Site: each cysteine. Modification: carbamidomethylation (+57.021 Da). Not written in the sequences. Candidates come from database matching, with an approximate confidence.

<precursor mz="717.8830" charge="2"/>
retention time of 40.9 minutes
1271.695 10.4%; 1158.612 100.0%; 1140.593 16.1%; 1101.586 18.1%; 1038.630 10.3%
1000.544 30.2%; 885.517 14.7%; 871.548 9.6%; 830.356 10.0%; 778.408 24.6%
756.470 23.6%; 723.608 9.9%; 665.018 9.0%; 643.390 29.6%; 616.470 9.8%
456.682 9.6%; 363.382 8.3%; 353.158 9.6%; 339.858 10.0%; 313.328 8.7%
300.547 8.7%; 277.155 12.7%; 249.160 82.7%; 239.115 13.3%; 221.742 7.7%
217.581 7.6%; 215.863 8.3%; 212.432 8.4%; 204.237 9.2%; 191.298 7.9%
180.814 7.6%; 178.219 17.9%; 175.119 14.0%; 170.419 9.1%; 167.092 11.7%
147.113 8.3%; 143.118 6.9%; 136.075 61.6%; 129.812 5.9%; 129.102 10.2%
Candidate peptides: {"YLGTDELNQILR": "99%"}
PTMs: none | Theoretical neutral mass: 1433.7514 Da | Precursor error: +0.0 ppm | Observed mass: 1433.751 Da
Assignments: Y immonium = 136.075 | y1 = 175.119 | a2 = 249.160 | b2 = 277.155 | y5 = 643.390 | y6 = 756.470 | y7 = 885.517 | y8 = 1000.544 | y9 = 1101.586 | y10-H2O = 1140.593 | y10 = 1158.612 | y11 = 1271.695

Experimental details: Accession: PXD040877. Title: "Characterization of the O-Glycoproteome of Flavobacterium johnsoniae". organism=Flavobacterium johnsoniae UW101. Sample details: strain: UW101; extract: SDS-PAGE gel bands, trypsin digest. Proteins were cut into peptides with trypsin. Measured on Orbitrap Fusion Lumos.